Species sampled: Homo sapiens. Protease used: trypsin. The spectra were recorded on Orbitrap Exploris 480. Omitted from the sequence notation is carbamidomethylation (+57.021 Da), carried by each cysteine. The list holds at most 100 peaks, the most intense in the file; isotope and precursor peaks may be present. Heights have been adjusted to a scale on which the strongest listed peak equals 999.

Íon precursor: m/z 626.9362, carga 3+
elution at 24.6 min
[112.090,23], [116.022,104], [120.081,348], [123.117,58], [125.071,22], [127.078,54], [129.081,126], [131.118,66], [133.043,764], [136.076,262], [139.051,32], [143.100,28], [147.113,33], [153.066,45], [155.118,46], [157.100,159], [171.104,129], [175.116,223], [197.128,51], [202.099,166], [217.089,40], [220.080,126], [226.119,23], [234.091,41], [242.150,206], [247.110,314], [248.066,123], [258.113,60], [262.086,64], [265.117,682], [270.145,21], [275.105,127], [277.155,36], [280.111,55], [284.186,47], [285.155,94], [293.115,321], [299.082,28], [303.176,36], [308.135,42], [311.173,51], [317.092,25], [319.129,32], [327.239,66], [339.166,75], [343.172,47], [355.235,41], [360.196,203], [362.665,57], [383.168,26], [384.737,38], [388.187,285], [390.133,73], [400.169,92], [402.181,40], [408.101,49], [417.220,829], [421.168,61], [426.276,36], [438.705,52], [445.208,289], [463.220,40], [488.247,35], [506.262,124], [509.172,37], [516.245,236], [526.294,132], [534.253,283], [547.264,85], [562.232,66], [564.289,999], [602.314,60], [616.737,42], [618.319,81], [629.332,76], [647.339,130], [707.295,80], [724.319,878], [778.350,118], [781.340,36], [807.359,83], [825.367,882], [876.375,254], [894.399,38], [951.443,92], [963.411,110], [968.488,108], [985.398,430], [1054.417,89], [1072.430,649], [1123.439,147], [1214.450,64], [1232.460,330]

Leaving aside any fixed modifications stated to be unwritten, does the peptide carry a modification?
The answer is no.

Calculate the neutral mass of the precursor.
In daltons, 1877.787, from (m/z − 1.00728) × 3.

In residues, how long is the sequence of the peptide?
The peptide is 16 residues long.

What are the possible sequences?
EYLGAICSCTCFGGQR
Confidence: 0.99

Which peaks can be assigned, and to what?
y(1) = 175.116, y(2) = 303.176, y(3) = 360.196, y(4) = 417.220, y(5) = 564.289, y(6) = 724.319, y(6)++ = 362.665, y(7) = 825.367, y(8) = 985.398, y(9) = 1072.430, y(10) = 1232.460, y(10)++ = 616.737, b(2) = 293.115, b(4) = 463.220, b(5) = 534.253, b(6) = 647.339, b(7) = 807.359, b(8) = 894.399, b(9) = 1054.417, y(3)-NH3 = 343.172, y(5)-NH3 = 547.264, y(6)-NH3 = 707.295, y(10)-H2O = 1214.450, b(2)-H2O = 275.105, b(3)-H2O = 388.187, b(4)-H2O = 445.208, b(5)-H2O = 516.245, b(6)-H2O = 629.332, b(8)-H2O = 876.375, a(2) = 265.117, a(5) = 506.262, int. CT-CO = 234.091, int. LGA = 242.150, int. CT = 262.086, int. YL = 277.155, int. LGAI = 355.235, int. GAIC = 402.181, int. CSC = 408.101, F immonium = 120.081, C(cam) immonium = 133.043, Y immonium = 136.076

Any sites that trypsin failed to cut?
None present.

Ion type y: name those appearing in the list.
y1, y2, y3, y4, y5, y6, y7, y8, y9 and y10.

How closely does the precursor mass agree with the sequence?
Calc. m/z 626.9359, error +0.5 ppm.